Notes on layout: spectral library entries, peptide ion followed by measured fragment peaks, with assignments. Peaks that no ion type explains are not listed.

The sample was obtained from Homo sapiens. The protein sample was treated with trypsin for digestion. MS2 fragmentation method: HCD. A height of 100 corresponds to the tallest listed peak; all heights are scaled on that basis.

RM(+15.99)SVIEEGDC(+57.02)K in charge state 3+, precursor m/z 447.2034
102.055|30 imm E
112.087|2 imm R-NH3
129.102|13 y1-H2O
130.086|5 y1-NH3
133.042|8 imm C(cam)
147.112|10 y1
159.113|2 internal SV-CO
187.108|3 internal SV
215.139|3 internal IE-CO
241.081|8 internal EE-H2O
243.133|5 internal IE
245.625|7 b4^2
259.091|4 internal EE
289.132|5 y2-H2O
290.118|4 y2-NH3
304.142|7 b2
307.143|48 y2
373.164|5 b3-H2O
391.175|23 b3
422.169|6 y3
426.245|11 b4-CH4SO
462.248|22 a4
472.229|3 b4-H2O
479.190|48 y4
490.243|100 b4
539.329|10 b5-CH4SO
575.332|11 a5
590.223|16 y5-H2O
603.326|48 b5
608.233|40 y5
668.370|6 b6-CH4SO
719.264|27 y6-H2O
732.367|15 b6
737.275|49 y6
850.357|9 y7
Probability correct: 99%

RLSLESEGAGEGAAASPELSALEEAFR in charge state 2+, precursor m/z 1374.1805
157.109|5 y1-H2O
158.093|4 y1-NH3
175.119|30 y1
227.103|4 internal PE
270.193|5 b2
305.162|8 y2-NH3
322.188|5 y2
376.198|4 y3-NH3
393.225|30 y3
470.309|3 b4
522.268|27 y4
571.357|4 a5
582.325|4 b5-NH3
599.352|26 b5
651.310|4 y5
686.386|4 b6
764.395|3 y6
787.433|7 a7
798.402|4 b7-NH3
815.427|26 b7
835.434|4 y7
872.450|3 b8
922.464|6 y8
943.486|4 b9
1035.549|17 y9
1101.556|4 a11
1112.523|3 b11-NH3
1129.551|24 b11
1257.609|5 b13
1261.645|11 y11
1328.648|5 b14
1348.676|8 y12
1365.178|21 p-H2O^2
1365.676|100 p-NH3^2
1382.662|3 b15-NH3
1399.683|9 b15
1419.716|5 y13
1469.700|4 b16-NH3
1486.715|14 b16
1490.751|5 y14
1618.810|15 y16
1619.814|18 y16 M+1
1712.809|7 b18
1932.934|6 y20
1933.933|10 y20 M+1
Probability correct: 99%